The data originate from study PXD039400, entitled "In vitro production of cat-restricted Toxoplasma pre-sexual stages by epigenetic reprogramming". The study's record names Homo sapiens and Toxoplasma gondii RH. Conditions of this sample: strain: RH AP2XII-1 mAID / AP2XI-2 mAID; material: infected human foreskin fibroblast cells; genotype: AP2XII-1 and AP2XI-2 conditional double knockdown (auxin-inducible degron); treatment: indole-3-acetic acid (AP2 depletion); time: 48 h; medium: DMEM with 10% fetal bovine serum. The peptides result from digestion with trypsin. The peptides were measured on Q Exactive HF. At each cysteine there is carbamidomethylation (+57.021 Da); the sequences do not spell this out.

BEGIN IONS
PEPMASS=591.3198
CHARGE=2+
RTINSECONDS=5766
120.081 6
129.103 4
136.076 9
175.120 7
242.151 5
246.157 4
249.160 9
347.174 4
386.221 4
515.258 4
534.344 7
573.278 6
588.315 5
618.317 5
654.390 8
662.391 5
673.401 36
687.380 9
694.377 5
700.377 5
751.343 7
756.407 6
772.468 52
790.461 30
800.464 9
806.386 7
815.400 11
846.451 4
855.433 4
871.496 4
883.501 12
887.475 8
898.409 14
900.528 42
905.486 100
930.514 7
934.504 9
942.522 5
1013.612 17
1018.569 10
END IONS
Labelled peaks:
ion	m/z
y1 +R	175.120
y4 +FVL	534.344
y5 +Q	662.391
y6 +Q	790.461
y7 +D	905.486
y8 +I	1018.569
y7-H2O	887.475
a2	249.160
F immonium	120.081
Y immonium	136.076
Ranked matches:
1) YIDQQFVLR | 0.99
Mods: none
Elemental formula: C55H84N14O15
Theoretical neutral mass: 1180.6241 Da
Matched intensity: 38%
Cleavages seen: 6 of 8
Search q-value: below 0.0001
Residues whose order the peaks leave open: F6-L8